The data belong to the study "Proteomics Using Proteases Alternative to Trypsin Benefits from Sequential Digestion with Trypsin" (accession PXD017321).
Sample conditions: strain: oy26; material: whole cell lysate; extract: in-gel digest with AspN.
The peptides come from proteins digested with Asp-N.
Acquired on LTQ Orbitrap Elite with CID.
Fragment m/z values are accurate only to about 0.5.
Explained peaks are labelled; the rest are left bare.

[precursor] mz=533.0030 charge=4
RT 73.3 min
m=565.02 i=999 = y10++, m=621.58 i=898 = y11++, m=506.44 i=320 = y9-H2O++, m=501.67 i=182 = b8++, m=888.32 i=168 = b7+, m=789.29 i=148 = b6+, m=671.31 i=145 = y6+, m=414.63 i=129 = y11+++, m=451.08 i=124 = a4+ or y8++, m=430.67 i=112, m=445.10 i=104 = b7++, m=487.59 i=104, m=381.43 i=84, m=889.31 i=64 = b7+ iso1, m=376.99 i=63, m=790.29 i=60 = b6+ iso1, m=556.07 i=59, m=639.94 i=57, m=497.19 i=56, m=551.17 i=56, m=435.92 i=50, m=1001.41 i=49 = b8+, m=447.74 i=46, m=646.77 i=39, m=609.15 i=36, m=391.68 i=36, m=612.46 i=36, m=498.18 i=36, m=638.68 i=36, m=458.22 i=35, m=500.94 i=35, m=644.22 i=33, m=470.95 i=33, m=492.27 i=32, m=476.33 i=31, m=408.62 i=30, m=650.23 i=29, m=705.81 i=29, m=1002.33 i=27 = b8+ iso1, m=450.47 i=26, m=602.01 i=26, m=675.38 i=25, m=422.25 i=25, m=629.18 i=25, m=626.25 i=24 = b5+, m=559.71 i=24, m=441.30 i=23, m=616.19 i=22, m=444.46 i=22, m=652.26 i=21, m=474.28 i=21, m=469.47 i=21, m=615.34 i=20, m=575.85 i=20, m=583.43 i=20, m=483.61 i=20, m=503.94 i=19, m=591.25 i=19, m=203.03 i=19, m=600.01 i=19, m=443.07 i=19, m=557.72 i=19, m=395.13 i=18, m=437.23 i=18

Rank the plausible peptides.
- DEHPFYVLVETQGSNKEH 99%

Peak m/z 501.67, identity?
Ion b8++ is the peak at m/z 501.67: the first 8 residues (DEHPFYVL), charge 2+.

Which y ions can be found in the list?
y6, y10 and y11.

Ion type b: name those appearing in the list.
b5, b6, b7 and b8.

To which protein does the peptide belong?
Putative D-lactate dehydrogenase C713.03, mitochondrial (SPBC713.03, Q9C1X2), residues 330 to 347.